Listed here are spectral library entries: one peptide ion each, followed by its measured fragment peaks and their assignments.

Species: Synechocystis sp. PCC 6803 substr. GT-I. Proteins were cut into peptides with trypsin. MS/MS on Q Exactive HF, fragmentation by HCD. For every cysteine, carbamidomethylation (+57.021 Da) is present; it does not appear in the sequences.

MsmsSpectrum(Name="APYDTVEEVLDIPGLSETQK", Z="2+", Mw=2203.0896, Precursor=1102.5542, mz_values=np.array([169.097, 332.161, 373.139, 376.150, 376.219, 447.187, 459.186, 477.198, 485.308, 505.262, 530.223, 548.235, 576.267, 592.294, 619.309, 629.293, 647.304, 705.309, 713.348, 762.401, 776.346, 834.353, 841.442, 842.434, 859.452, 887.377, 905.388, 933.420, 972.537, 986.447, 1004.457, 1087.563, 1117.540, 1200.648, 1232.568, 1299.717, 1345.654, 1428.759, 1557.802, 1656.870]), intensity_values=np.array([6, 4, 8, 17, 6, 11, 6, 5, 5, 4, 5, 7, 5, 13, 5, 8, 9, 5, 4, 5, 8, 6, 6, 4, 100, 4, 14, 6, 25, 4, 14, 23, 5, 30, 17, 15, 7, 12, 20, 7]), ann=["b2", "b3", "", "PYD internal", "y3", "b4", "", "PYDT internal", "", "y4", "b5-H2O", "b5", "PYDTV internal", "y5", "a6", "b6-H2O", "b6", "PYDTVE internal", "", "y7", "b7", "", "y8-H2O", "y8-NH3", "y8", "b8-H2O", "b8", "", "y9", "b9-H2O", "b9", "y10", "b10", "y11", "b11", "y12", "b12", "y13", "y14", "y15"])
Assignment confidence: 99%